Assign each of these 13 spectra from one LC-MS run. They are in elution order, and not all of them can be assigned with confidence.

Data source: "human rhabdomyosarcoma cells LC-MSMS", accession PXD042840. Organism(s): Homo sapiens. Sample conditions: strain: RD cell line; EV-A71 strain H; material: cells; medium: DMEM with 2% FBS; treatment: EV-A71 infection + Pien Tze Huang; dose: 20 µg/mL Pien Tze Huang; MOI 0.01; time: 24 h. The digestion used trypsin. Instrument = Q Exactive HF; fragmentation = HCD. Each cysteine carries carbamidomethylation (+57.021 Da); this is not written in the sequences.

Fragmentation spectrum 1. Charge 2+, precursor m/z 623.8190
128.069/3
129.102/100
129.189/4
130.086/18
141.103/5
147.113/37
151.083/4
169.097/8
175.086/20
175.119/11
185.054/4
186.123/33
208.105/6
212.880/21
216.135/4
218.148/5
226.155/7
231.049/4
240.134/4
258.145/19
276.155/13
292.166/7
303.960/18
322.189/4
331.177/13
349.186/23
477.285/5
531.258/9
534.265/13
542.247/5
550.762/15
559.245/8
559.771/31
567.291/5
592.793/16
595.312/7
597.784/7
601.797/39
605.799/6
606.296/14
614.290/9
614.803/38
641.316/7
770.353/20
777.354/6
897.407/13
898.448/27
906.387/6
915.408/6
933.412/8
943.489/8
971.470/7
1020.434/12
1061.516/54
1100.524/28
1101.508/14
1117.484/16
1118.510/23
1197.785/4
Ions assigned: 129.102 y1-H2O, 130.086 y1-NH3, 147.113 y1, 169.097 b2-NH3, 186.123 b2, 258.145 y2-H2O, 276.155 y2, 292.166 int KY, 331.177 b3-H2O, 349.186 b3, 477.285 b4, 531.258 y8++, 542.247 b9-NH3++, 550.762 b9++, 595.312 y9++, 614.803 parent-H2O++, 641.316 y5, 770.353 y6, 898.448 y7, 943.489 a8, 971.470 b8, 1061.516 y8, 1100.524 b9
Candidate: GKYKEETIEK with a sodium ion in place of a proton (+21.982 Da); the site is not settled
Match probability: 0.90

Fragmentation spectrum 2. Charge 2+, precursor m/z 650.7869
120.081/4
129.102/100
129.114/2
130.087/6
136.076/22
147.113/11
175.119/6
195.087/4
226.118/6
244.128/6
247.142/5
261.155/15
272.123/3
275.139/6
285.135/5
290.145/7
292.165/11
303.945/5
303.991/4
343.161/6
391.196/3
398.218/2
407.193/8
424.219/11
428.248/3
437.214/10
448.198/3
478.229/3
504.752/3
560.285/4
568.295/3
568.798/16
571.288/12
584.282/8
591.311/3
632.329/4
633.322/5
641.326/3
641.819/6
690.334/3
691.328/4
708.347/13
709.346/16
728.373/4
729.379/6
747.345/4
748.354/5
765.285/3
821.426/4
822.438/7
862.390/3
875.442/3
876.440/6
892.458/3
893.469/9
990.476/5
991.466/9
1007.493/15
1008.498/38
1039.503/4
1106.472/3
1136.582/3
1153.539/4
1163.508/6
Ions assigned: 129.114 R immonium, 175.119 y1, 195.087 b2, 290.145 y2, 765.285 y6, 991.466 y8, 1106.472 y9, 1163.508 y10
Candidate: HGDLLECADDR
Match probability: 0.70

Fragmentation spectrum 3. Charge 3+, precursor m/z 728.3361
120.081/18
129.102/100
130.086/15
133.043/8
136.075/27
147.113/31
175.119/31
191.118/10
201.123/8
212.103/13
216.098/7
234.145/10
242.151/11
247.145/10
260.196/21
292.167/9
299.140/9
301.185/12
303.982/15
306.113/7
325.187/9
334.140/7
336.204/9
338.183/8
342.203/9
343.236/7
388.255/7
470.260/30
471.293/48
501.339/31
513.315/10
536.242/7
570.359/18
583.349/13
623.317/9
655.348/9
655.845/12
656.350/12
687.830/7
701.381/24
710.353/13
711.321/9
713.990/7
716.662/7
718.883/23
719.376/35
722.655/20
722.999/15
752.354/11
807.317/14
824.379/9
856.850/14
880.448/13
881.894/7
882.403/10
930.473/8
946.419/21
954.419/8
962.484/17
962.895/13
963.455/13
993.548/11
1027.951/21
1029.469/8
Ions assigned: 129.102 y1-H2O, 130.086 y1-NH3, 133.043 C(cam) immonium, 136.075 Y immonium, 147.113 y1, 260.196 y2, 292.167 b2, 325.187 int PNI, 471.293 y4, 536.242 b4, 570.359 y5, 687.830 y12++, 722.655 parent-NH3+++, 807.317 b13++, 824.379 y14++, 856.850 b14++, 881.894 y15++, 882.403 y15++ M+1, 946.419 y16++, 1027.951 y17++
Candidate: KYEDICPSTHNMDVPNIK with a sodium ion in place of a proton (+21.982 Da); the site is not settled
Match probability: 0.90

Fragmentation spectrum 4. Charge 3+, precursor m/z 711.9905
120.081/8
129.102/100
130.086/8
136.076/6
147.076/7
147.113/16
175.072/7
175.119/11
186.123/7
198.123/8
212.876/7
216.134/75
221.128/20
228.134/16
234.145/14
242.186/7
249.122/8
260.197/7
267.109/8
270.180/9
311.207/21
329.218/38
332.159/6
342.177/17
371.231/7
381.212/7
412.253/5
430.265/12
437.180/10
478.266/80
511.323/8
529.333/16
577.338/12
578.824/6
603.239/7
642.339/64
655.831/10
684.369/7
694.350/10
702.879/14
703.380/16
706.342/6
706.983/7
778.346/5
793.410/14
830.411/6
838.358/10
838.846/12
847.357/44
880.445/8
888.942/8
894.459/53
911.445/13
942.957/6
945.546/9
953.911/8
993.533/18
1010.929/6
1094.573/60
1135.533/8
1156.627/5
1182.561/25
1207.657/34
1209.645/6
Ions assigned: 175.119 y1, 228.134 b2, 342.177 b3, 830.411 y7, 838.358 y15-H2O++, 838.846 y15-NH3++, 847.357 y15++, 953.911 y17++, 1010.929 y18++
Candidate: INNVPAEGENEVNNELANR + a calcium ion in place of two protons (+37.947 Da) (site open)
Match probability: 0.40

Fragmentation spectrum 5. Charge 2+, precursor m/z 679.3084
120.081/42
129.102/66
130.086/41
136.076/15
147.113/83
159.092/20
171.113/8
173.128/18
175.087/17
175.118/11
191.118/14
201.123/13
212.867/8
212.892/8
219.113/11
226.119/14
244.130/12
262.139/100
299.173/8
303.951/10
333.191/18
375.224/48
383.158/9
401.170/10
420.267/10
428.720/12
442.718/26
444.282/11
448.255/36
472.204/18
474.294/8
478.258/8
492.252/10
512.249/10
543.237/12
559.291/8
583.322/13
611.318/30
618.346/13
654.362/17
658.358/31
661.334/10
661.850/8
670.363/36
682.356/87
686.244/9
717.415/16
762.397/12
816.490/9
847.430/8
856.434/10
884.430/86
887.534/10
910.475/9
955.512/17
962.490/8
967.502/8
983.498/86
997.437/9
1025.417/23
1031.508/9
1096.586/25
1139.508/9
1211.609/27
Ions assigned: 120.081 F immonium, 129.102 y1-H2O, 130.086 y1-NH3, 147.113 y1, 159.092 W immonium, 191.118 a2, 219.113 b2, 333.191 y2, 442.718 y7-NH3++, 559.291 y4, 654.362 y5-H2O, 686.244 b6, 884.430 y7-NH3, 1025.417 b9, 1139.508 y9
Candidate: FASENDLPEWK + a sodium ion in place of a proton (+21.982 Da) (site open)
Match probability: 0.90

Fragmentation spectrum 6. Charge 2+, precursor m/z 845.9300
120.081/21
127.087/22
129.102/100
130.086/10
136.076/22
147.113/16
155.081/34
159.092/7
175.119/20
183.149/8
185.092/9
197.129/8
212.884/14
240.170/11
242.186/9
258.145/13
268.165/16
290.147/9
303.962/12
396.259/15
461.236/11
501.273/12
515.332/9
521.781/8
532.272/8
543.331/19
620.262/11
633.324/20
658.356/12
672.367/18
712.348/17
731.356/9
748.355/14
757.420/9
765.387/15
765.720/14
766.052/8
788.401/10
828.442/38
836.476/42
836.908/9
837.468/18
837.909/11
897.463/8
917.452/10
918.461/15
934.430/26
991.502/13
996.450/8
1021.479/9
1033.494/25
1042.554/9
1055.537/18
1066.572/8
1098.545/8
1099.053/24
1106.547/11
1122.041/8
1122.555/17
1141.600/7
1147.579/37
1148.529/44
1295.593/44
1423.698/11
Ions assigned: 120.081 F immonium, 127.087 a2, 129.102 y1-H2O, 130.086 y1-NH3, 147.113 y1, 155.081 b2, 159.092 W immonium, 240.170 a3, 242.186 int IK, 258.145 y2-H2O, 268.165 b3, 396.259 b4, 461.236 y4, 515.332 a5, 532.272 y5, 543.331 b5, 633.324 y6, 658.356 b6, 712.348 y12++, 748.355 y7, 757.420 b7, 836.908 parent-H2O++, 934.430 y8, 1033.494 y9, 1148.529 y10, 1295.593 y11, 1423.698 y12
Candidate: GPIKFN(deam)VWDTAGQEK
Match probability: 0.99

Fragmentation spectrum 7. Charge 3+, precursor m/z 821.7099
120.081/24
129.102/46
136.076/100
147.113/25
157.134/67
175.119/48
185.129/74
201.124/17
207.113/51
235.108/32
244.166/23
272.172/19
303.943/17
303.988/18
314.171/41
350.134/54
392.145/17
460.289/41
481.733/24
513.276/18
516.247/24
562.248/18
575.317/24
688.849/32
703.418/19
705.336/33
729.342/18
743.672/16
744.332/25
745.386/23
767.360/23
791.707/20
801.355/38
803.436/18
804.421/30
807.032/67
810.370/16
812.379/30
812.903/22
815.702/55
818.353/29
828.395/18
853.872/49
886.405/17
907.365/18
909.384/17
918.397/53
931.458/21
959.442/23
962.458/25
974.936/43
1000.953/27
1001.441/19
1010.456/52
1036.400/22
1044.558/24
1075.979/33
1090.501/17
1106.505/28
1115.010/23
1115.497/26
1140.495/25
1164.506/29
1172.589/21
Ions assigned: 136.076 Y immonium, 175.119 y1, 207.113 a2, 235.108 b2, 350.134 b3, 460.289 y4, 575.317 y5, 688.849 y12++, 703.418 y6, 705.336 y18+++, 743.672 y19+++, 745.386 y13++, 767.360 y20+++, 815.702 parent-H2O+++, 1000.953 y17++, 1106.505 y19-NH3++, 1115.010 y19++
Candidate: YADLTEDQLPSCESLKDTIAR, carrying a calcium ion in place of two protons (+37.947 Da) at an undetermined site
Match probability: 0.40

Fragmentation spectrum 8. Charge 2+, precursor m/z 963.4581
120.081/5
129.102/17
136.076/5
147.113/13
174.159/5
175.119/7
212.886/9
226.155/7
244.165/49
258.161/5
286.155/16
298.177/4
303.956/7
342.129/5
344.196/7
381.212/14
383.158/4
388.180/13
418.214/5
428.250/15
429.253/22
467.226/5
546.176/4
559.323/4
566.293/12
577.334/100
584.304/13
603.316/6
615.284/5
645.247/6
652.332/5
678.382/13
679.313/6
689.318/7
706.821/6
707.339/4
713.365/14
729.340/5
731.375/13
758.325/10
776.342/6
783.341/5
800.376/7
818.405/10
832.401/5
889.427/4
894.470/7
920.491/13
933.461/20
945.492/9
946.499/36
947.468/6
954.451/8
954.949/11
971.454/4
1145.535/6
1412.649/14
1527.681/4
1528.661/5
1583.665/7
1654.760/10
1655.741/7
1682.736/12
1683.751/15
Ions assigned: 175.119 y1, 258.161 a2, 286.155 b2, 615.284 y6, 706.821 y13++, 954.451 parent-H2O++, 954.949 parent-NH3++, 971.454 y9, 1412.649 y13, 1527.681 y14
Candidate: VWLDPNETNEIANAN(-nh3)SR
Match probability: 0.15
Alternative assignments: VWLDPNETNEIAN(-nh3)ANSR - 0.15
These differ only in where the modification sits.

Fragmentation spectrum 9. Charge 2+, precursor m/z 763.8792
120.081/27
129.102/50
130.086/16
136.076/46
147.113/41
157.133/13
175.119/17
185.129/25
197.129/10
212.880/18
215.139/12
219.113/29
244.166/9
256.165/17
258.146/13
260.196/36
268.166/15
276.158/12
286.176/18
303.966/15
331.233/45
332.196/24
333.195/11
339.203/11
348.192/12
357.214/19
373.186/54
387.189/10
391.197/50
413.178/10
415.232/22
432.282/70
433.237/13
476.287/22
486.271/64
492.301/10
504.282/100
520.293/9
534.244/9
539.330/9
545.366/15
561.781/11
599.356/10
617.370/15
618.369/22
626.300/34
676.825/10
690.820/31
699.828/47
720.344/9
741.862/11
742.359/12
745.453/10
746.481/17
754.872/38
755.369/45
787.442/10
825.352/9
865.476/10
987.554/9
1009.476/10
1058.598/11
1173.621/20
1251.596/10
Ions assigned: 129.102 y1-H2O, 130.086 y1-NH3, 136.076 Y immonium, 147.113 y1, 157.133 a2, 185.129 b2, 258.146 y2-H2O, 276.158 y2, 348.192 b3, 387.189 y3-H2O, 391.197 int YIN, 754.872 parent-H2O++, 755.369 parent-NH3++, 825.352 b7, 1009.476 b9, 1251.596 b11
Candidate: LAYINPDLALEEK + a calcium ion in place of two protons (+37.947 Da) (site open)
Match probability: 0.65

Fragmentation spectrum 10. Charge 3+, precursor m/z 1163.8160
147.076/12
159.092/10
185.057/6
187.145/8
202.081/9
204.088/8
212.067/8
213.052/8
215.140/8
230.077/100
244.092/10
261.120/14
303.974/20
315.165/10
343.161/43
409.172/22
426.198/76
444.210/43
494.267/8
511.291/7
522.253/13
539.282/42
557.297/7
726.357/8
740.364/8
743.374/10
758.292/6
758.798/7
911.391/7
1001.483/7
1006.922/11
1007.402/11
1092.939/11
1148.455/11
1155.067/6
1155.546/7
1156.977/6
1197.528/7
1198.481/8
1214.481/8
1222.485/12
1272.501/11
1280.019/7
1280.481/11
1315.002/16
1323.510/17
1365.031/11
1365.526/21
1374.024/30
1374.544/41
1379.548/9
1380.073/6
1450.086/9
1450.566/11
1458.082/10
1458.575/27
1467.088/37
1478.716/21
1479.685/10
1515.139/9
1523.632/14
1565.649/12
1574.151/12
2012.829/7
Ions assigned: 147.076 y1, 159.092 W immonium, 187.145 int LT-CO, 202.081 a2, 212.067 b2-H2O, 213.052 b2-NH3, 215.140 int LT, 230.077 b2, 244.092 y2-NH3, 261.120 y2, 315.165 a3, 343.161 b3, 426.198 b4-H2O, 444.210 b4, 539.282 b5-H2O, 557.297 b5, 726.357 b6-NH3, 743.374 b6, 1006.922 y17++, 1092.939 y19++, 1148.455 y20-NH3++, 1156.977 y20++, 1198.481 y10, 1222.485 y21++, 1280.019 y22++, 1315.002 y23-NH3++, 1323.510 y23++, 1365.031 y24-H2O++, 1365.526 y24-NH3++, 1374.024 y24++, 1458.082 y25-H2O++, 1458.575 y25-NH3++, 1467.088 y25++, 1515.139 y26-NH3++, 1523.632 y26++, 1565.649 y27-NH3++, 1574.151 y27++, 2012.829 y17
Candidate: DNLTLWTSDMQGDGEEQNKEALQDVEDENQ and a potassium ion in place of a proton (+37.956 Da), position not fixed by the fragments
Match probability: 0.40

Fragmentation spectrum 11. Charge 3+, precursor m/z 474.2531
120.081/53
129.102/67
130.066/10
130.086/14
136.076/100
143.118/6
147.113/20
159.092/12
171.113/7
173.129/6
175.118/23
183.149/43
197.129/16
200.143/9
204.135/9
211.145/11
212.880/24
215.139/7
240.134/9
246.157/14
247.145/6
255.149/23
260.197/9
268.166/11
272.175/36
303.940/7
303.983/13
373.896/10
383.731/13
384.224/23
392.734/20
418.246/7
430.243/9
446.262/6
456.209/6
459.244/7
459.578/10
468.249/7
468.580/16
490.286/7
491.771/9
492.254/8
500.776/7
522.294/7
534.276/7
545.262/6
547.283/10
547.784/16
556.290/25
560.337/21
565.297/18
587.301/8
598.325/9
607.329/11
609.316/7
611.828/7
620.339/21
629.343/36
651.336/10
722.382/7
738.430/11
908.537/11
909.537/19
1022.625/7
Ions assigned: 120.081 F immonium, 129.102 y1-H2O, 130.086 y1-NH3, 136.076 Y immonium, 147.113 y1, 204.135 y3++, 468.249 parent-H2O+++, 468.580 parent-NH3+++, 491.771 y8-H2O++, 500.776 y8++, 556.290 y9-H2O++, 565.297 y9++, 620.339 y10-H2O++, 629.343 y10++
Candidate: YKETDLLILFK, carrying a calcium ion in place of two protons (+37.947 Da) at an undetermined site
Match probability: 0.90

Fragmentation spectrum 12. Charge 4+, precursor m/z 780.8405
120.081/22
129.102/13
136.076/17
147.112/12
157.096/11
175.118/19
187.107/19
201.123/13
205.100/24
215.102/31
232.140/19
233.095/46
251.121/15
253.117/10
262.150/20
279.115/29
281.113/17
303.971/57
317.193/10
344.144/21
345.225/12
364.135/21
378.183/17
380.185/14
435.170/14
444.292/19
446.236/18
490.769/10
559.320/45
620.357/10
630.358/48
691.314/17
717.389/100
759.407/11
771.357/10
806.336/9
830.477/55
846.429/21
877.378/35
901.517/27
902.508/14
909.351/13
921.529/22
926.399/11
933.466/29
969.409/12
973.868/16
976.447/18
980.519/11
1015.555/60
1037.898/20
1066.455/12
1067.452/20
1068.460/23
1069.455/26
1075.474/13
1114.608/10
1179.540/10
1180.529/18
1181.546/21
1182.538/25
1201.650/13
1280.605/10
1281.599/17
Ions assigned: 120.081 F immonium, 136.076 Y immonium, 175.118 y1, 187.107 a2, 215.102 b2, 317.193 y3, 344.144 b3, 446.236 y4, 559.320 y5, 630.358 y6, 759.407 y7, 846.429 y8, 877.378 y23+++, 909.351 b15++, 926.399 y24+++, 933.466 y9, 969.409 y25+++, 973.868 b16++, 1037.898 b17++
Candidate: VDEFPLCGHMVSDEYEQLSSEALEAAR, carrying a potassium ion in place of a proton (+37.956 Da) at an undetermined site
Match probability: 0.90

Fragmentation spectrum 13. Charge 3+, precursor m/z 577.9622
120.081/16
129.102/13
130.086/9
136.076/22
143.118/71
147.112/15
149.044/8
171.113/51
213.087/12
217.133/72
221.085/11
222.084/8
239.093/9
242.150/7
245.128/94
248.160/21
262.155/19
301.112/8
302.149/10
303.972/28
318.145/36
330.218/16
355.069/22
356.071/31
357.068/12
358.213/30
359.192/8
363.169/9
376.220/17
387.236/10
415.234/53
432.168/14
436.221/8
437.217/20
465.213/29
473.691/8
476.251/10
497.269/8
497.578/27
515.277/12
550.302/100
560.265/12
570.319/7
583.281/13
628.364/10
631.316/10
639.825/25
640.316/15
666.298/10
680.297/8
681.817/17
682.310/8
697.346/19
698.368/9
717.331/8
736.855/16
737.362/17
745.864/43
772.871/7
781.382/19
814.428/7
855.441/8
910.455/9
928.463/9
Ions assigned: 129.102 y1-H2O, 130.086 y1-NH3, 136.076 Y immonium, 143.118 a2, 147.112 y1, 171.113 b2, 242.150 b3, 436.221 b5-H2O, 497.578 y12+++, 583.281 y9++, 639.825 y10++, 680.297 b12++, 736.855 y12-H2O++, 737.362 y12-H2O++ M+1, 745.864 y12++, 772.871 y13-NH3++, 781.382 y13++
Candidate: GLAPDLPEDLYHLIK + a calcium ion in place of two protons (+37.947 Da) (site open)
Match probability: 0.90